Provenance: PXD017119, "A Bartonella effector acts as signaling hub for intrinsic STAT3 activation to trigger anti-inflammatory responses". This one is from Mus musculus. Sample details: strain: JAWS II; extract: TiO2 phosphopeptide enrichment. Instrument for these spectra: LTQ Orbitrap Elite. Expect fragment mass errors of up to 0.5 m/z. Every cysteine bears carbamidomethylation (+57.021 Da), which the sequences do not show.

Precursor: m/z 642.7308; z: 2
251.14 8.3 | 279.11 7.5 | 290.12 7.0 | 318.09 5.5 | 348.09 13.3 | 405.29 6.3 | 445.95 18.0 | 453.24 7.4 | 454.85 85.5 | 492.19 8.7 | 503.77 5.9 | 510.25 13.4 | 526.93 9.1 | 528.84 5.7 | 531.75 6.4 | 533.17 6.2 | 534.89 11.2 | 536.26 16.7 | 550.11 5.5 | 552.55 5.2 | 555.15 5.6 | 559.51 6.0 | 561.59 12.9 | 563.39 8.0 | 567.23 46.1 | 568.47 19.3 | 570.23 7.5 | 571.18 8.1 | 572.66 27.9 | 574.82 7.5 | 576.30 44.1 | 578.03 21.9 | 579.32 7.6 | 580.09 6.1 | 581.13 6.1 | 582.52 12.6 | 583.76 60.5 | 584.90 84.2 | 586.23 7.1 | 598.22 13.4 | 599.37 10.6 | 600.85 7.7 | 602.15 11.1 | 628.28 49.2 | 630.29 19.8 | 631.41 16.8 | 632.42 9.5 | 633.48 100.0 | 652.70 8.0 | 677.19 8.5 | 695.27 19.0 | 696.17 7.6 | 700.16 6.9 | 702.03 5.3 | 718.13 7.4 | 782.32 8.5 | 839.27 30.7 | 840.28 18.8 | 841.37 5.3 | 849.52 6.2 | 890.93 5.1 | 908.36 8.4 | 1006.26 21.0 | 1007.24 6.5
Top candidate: DYS[+79.9663]GSQGGYDR
Posterior probability: 0.98
Mods: phosphorylation on S3
Protein: RNA-binding protein 3 (Rbm3, O89086)
Species: Mus musculus
Precursor neutral mass: 1283.447 Da
Order not fixed by the main ion series: D1-Y2, D10-R11
Labelled peaks: y2+ 290.12; y3+ 453.24; y4+ 510.25; y5+ 567.23; y6+ 695.27; y7+ 782.32; y8+ 839.27; y9+ 1006.26; y9++ 503.77; b2+ 279.11; b3+ 445.95; b6+ 718.13; y5-NH3+ 550.11; y9-H3PO4+ 908.36; y9-H3PO4++ 454.85; y10-H3PO4++ 536.26; y10-H2O++ 576.30; b3-H3PO4+ 348.09; b6-H2O+ 700.16; b7-H3PO4+ 677.19; a2+ 251.14; y4-H2O+ or b5-H3PO4+ 492.19; prec-H2O++ 633.48; y6+ isotope 696.17; y8+ isotope 840.28; y9+ isotope 1007.24